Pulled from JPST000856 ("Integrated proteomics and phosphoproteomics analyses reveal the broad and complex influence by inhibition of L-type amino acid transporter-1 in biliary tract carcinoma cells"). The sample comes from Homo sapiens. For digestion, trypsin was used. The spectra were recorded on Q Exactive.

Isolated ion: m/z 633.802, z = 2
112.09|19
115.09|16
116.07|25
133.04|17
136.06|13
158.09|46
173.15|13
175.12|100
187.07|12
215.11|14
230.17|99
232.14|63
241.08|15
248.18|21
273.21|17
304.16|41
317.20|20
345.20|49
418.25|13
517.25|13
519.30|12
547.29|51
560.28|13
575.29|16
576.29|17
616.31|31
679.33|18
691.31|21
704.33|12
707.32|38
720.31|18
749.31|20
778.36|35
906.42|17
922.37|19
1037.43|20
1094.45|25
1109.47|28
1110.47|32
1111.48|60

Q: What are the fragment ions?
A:
- 175.12: y1
- 232.14: y2
- 560.28: y5
- 720.31: y6
- 317.20: b1
- 418.25: b2
- 547.29: b3
- 707.32: b4
- 778.36: b5
- 906.42: b6
- 158.09: y1-NH3
- 215.11: y2-NH3
- 519.30: a3
- 679.33: a4
- 112.09: immonium R-NH3
- 133.04: immonium C(cam)
- 230.17: intact tag

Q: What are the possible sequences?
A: (+229.16)-STEC(+57.02)AQEGR, probability 99%

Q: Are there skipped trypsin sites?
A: The peptide contains none.

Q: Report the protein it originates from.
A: Germinal-center associated nuclear protein (MCM3AP, O60318), residues 1836 to 1844.

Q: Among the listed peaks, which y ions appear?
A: y1, y2, y5 and y6.